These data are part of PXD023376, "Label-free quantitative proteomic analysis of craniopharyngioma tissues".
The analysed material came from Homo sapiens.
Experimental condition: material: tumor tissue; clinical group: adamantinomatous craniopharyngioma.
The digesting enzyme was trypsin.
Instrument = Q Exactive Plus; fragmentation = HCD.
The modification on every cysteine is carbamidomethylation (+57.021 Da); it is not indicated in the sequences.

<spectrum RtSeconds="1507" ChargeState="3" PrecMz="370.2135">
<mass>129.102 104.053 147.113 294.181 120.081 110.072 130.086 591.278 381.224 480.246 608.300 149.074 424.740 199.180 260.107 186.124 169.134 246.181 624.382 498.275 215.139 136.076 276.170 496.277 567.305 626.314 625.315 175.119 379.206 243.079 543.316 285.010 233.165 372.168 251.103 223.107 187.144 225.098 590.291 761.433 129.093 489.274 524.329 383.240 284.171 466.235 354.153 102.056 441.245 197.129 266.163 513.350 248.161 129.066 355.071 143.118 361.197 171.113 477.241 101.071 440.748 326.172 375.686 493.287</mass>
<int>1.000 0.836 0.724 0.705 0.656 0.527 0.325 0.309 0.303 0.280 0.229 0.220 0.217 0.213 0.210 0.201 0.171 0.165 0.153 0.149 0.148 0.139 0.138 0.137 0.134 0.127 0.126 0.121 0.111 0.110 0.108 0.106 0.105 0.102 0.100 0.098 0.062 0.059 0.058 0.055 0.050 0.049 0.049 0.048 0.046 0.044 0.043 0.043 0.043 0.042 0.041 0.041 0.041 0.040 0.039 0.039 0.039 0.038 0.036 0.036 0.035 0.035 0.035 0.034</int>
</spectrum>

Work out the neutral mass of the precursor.
The m/z less the proton mass (1.00728), all multiplied by 3, is 1107.619 Da.

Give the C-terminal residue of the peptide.
Lysine, symbol K.

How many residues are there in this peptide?
The peptide is 9 residues long.

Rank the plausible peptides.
{"IFSHLQHVK": "confident, 99%"}

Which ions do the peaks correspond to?
y1+	147.113
y2+	246.181
y3+	383.240
y5+	624.382
y6++	381.224
y7++	424.740
y8++	498.275
y1-H2O+	129.102
y1-NH3+	130.086
y4-H2O+	493.287
a2+	233.165
int. FSH-H2O	354.153
int. FSH	372.168
int. HLQ	379.206
immonium Q	101.071
immonium H	110.072
immonium F	120.081

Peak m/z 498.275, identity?
The peak at m/z 498.275 is the ion y8++, which here means the last 8 residues (FSHLQHVK), charge 2+.

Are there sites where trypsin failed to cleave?
No, none.